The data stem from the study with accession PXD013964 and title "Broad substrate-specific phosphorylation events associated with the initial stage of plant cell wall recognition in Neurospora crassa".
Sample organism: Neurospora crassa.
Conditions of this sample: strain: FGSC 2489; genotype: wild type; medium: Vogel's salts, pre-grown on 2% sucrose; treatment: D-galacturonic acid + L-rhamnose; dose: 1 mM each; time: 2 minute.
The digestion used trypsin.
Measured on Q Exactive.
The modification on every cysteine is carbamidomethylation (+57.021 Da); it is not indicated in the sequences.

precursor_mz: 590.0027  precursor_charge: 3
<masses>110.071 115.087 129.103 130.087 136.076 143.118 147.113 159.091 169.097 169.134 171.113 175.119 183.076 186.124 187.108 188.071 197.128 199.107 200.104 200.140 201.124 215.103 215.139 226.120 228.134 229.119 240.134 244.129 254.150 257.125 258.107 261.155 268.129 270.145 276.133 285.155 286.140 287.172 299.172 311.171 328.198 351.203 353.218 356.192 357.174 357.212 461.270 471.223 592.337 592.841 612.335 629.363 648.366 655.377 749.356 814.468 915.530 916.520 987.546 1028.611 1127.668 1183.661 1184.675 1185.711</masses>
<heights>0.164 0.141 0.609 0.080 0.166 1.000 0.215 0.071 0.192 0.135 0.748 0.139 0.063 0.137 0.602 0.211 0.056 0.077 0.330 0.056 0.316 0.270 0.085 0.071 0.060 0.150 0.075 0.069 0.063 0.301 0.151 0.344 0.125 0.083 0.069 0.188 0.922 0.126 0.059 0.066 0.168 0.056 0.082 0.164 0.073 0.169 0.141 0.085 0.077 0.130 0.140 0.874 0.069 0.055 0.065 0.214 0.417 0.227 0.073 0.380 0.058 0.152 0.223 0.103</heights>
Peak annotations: 143.12 = a2+, 286.14 = b3+, 629.36 = y6+, 171.11 = b2+, 129.10 = y1-H2O+, 187.11 = int. DV-CO, 915.53 = y9+, 1028.61 = y10+, 261.16 = y2+, 200.10 = int. AQ, 201.12 = int. TV, 257.13 = int. AQG, 215.10 = int. DV, 147.11 = y1+, 814.47 = y8+, 169.10 = int. PA, 285.16 = int. QGV, 356.19 = int. VAQG, 461.27 = y4+, 612.34 = y6-NH3+, 186.12 = int. GK, 287.17 = int. TGK, 268.13 = b3-H2O+, 215.14 = int. IT, 270.15 = int. PAT, 130.09 = y1-NH3+, 648.37 = y13-NH3++, 244.13 = y2-NH3+, 299.17 = int. VAQ, 1127.67 = y11+, 197.13 = int. IT-H2O
Proposed peptides:
1. VADVAQGVITGKPATVNK: 0.99
Modifications: none; Molecular formula: C77H134N22O25; Precursor error: -1.6 ppm; Matched intensity: 72%; Protein match: Protein bli-3 (bli-3, Q01358); Residues: 176-193; Protein's organism: Neurospora crassa